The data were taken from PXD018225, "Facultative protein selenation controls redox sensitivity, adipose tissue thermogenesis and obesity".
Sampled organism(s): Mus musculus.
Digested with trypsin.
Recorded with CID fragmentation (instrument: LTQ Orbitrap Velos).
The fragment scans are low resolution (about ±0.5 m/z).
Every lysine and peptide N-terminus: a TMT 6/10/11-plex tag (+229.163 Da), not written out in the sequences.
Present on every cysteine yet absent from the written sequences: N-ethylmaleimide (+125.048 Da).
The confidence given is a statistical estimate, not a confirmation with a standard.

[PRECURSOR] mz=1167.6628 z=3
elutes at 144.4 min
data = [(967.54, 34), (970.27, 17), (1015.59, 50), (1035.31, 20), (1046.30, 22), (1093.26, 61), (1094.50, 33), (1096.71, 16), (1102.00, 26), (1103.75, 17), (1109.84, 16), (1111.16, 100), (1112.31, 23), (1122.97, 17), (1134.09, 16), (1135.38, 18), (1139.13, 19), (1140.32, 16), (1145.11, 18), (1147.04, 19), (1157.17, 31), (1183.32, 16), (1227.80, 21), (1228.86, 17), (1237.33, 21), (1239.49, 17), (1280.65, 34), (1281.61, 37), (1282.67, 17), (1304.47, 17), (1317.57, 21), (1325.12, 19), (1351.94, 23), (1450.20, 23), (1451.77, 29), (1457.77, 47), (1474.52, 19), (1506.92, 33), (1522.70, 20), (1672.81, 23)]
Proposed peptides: none found